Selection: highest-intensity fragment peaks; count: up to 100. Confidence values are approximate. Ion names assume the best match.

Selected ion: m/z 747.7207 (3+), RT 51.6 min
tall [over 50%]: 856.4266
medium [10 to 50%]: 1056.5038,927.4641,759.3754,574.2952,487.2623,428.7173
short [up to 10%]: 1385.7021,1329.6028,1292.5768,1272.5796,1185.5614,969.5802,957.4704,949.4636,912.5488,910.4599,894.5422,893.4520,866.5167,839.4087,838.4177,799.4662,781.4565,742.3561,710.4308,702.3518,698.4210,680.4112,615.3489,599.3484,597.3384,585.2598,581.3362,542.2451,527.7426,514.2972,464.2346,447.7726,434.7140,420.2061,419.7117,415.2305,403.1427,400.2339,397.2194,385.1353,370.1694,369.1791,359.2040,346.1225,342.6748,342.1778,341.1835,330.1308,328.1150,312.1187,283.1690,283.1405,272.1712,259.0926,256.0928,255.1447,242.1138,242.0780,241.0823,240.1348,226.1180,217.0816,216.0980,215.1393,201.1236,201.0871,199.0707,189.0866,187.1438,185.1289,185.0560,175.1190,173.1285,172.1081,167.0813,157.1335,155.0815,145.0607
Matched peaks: {"y1 +R": 175.1190, "y2 +P": 272.1712, "y3 +S": 359.2040, "y5 +GA": 487.2623, "y6 +S": 574.2952, "y7 +Q": 702.3518, "y8 +G": 759.3754, "y9 +P": 856.4266, "y9++": 428.7173, "y10 +A": 927.4641, "y10++": 464.2346, "y11 +E": 1056.5038, "y12 +E": 1185.5614, "y13 +S": 1272.5796, "y14 +G": 1329.6028, "b2 +AL": 185.1289, "b7": 599.3484, "b8 +V": 698.4210, "b9 +T": 799.4662, "b9++": 400.2339, "b10 +L": 912.5488, "b11 +G": 969.5802, "y2-NH3": 255.1447, "y3-NH3": 342.1778, "y7-H2O++": 342.6748, "y8-NH3": 742.3561, "y9-H2O": 838.4177, "y9-NH3": 839.4087, "y9-H2O++": 419.7117, "y9-NH3++": 420.2061, "b7-H2O": 581.3362, "b8-H2O": 680.4112, "b9-H2O": 781.4565, "b10-H2O": 894.5422, "b10-H2O++": 447.7726, "a2": 157.1335, "int(GS)": 145.0607, "int(PG)": 155.0815, "int(TV-CO)": 173.1285, "int(TL-CO)": 187.1438, "int(SE-CO)": 189.0866, "int(SE-H2O)": 199.0707, "int(EA)": 201.0871, "int(TV)": 201.1236, "int(TL)": 215.1393, "int(QS)": 216.0980, "int(SE)": 217.0816, "int(APG)": 226.1180, "int(EE-H2O)": 241.0823, "int(EE)": 259.0926, "int(PGQ)": 283.1405, "int(EEA-H2O)": 312.1187, "int(SEE-H2O)": 328.1150, "int(EEA)": 330.1308, "int(SEE)": 346.1225, "int(PGQS)": 370.1694, "int(GSEE)": 403.1427}
Candidates, best first: {"ALKGAGTVTLGSEEAPGQSGASPR": "high"}
Modified residues: none; Precursor error: +0.3 ppm; Bonds covered: 17 of 23; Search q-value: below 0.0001; Neutral mass: 2240.140 Da; Order not fixed by the main ion series: A1-L2, K3-T7, G20-A21

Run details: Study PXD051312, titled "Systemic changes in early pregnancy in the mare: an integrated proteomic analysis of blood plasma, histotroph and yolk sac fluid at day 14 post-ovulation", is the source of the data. Sample origin: Equus caballus. Digestion enzyme: trypsin. The method of fragmentation was HCD.